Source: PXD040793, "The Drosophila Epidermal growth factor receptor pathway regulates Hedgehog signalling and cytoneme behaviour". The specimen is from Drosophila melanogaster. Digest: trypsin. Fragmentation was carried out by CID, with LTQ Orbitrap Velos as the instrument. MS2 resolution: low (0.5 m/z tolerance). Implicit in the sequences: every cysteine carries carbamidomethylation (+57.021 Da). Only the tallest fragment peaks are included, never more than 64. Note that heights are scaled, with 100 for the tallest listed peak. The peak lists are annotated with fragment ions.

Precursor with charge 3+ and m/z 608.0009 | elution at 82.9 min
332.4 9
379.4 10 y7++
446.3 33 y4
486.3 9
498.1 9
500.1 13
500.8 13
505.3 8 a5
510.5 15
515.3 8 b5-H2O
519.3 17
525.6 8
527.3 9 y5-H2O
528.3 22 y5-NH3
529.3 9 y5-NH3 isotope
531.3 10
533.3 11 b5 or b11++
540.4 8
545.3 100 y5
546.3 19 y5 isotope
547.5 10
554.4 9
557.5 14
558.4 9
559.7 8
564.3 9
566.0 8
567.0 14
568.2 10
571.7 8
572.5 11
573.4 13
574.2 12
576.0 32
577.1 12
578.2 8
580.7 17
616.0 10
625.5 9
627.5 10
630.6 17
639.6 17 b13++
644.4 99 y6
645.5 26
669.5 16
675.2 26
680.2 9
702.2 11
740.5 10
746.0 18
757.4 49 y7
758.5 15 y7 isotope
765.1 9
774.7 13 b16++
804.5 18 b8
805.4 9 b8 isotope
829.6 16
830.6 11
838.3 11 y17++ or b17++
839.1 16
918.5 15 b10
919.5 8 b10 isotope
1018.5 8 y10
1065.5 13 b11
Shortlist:
1. FKGTVAAEGGFLVVNGQK: near certain, 99%
Monoisotopic mass: 1820.9785 Da | Matched intensity: 49% | Bonds covered: 7 of 17 | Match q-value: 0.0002 | Precursor neutral mass: 1820.981 Da | Residues the ladder does not order: F1-E8, N15-G16, Q17-K18